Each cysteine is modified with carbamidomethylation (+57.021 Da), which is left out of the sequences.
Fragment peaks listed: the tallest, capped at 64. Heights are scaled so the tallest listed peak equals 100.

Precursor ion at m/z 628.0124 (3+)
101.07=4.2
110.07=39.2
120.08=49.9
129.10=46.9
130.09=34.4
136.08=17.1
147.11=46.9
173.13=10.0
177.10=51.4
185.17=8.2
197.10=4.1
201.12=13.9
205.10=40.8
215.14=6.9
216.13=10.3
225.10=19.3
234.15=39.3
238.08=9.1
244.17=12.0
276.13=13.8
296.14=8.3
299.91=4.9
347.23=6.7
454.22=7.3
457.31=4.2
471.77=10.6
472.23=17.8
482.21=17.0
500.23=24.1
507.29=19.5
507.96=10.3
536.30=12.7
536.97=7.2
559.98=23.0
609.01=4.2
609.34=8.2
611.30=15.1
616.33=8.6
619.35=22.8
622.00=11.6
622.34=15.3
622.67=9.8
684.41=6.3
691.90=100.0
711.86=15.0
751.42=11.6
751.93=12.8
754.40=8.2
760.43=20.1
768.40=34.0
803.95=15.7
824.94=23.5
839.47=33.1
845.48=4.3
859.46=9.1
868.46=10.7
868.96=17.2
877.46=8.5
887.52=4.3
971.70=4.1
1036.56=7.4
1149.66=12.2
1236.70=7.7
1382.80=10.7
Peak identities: H immonium (110.07) | F immonium (120.08) | y1-H2O+ (129.10) | y1-NH3+ (130.09) | y1+ (147.11) | internal IS-CO (173.13) | a2+ (177.10) | internal SH-CO (197.10) | internal IS (201.12) | b2+ (205.10) | y2-H2O+ (216.13) | internal SH (225.10) | y2+ (234.15) | b3+ (276.13) | internal ASH (296.14) | y3+ (347.23) | y8++ (457.31) | a5+ (472.23) | b5-H2O+ (482.21) | b5+ (500.23) | y14+++ (536.30) | y15+++ (559.98) | y16+++ (609.01) | y16+++ isotope (609.34) | precursor-H2O+++ (622.00) | precursor-NH3+++ (622.34) | y12++ (691.90) | b13++ (711.86) | y13-H2O++ (751.42) | y13-NH3++ (751.93) | y13++ (760.43) | b14++ (768.40) | y14++ (803.95) | b15++ (824.94) | y15++ (839.47) | b16-H2O++ (859.46) | b16++ (868.46) | b16++ isotope (868.96) | y12+ (1382.80)
Assignment: GFASHPNEELLRALISK, probability 99%
Modified residues: none
Formula: C84H136N24O25
Theoretical neutral mass: 1881.0108 Da
Backbone bonds with an ion: 10 of 16
Source protein: Microsomal triglyceride transfer protein large subunit (MTTP, P55157)
Residues: 398-414

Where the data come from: Species of origin: Homo sapiens. Experimental condition: method: Q Exactive, LC-MS/MS. Fragmented using HCD.